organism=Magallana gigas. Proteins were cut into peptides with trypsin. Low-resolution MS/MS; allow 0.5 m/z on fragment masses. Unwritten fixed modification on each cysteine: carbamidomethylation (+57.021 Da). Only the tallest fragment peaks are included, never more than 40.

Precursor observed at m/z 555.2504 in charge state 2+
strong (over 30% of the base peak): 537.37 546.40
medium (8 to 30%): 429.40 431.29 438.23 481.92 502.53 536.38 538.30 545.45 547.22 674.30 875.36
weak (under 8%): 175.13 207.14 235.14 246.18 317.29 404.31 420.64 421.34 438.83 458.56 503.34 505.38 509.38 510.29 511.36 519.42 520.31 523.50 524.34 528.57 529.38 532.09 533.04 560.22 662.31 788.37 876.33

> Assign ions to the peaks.
175.13: y1
246.18: y2
317.29: y3
431.29: y4
560.22: y5
674.30: y6
788.37: y7
875.36: y8
438.23: y8^2
481.92: y9^2
235.14: b2
429.40: y8-H2O^2
662.31: b6-NH3
207.14: a2
546.40: precursor-H2O^2
876.33: y8 iso1

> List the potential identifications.
FSSNNENAAR
Estimated confidence: 99%